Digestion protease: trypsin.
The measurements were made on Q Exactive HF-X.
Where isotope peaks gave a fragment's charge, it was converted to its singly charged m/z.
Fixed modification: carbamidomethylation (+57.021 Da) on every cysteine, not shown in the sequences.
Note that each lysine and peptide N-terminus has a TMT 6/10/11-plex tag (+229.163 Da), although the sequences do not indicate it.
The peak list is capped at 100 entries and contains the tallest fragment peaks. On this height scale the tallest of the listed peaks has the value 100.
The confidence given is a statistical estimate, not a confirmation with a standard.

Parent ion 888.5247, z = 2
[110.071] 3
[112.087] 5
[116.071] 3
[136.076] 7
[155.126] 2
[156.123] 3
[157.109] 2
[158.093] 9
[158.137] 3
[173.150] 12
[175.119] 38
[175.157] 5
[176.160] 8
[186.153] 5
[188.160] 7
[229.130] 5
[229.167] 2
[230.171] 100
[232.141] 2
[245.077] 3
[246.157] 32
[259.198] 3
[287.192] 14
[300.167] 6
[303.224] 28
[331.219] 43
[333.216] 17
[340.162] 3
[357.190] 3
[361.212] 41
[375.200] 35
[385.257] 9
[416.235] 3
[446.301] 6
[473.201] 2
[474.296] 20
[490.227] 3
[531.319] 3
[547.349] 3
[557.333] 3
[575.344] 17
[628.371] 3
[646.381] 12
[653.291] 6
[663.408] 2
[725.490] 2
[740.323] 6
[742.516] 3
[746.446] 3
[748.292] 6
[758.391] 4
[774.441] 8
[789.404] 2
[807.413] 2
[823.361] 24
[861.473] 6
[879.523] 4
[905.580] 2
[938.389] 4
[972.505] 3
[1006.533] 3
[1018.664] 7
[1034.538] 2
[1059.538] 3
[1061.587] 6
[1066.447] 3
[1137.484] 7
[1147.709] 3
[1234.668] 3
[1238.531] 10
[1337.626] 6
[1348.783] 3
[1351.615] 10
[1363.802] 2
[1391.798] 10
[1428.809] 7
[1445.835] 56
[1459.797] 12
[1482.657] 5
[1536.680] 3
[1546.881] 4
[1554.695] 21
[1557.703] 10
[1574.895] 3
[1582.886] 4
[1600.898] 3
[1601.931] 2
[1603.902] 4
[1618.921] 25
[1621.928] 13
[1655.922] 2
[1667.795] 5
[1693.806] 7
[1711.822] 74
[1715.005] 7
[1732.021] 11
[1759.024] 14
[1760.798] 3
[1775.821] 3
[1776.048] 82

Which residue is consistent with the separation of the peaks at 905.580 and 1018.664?
Taking the difference yields 113.084, in agreement with leucine or isoleucine (L/I), residue mass 113.084.

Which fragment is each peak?
112.087 = R-NH3 immonium; 136.076 = Y immonium; 157.109 = y1-H2O; 158.093 = y1-NH3; 175.119 = y1; 230.171 = intact tag; 303.224 = a1; 331.219 = b1; 385.257 = y3; 725.490 = y4-NH3; 742.516 = y4; 758.391 = b5; 879.523 = precursor-H2O^2+; 905.580 = y5; 1018.664 = y6; 1034.538 = b7; 1147.709 = y7; 1348.783 = y9; 1363.802 = a8; 1391.798 = b8; 1428.809 = y10-NH3; 1445.835 = y10; 1601.931 = b10; 1776.048 = precursor

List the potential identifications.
{"TPSNELYKPLR": "near certain"}

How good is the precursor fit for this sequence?
Theoretical m/z = 888.5246, thus error = +0.1 ppm.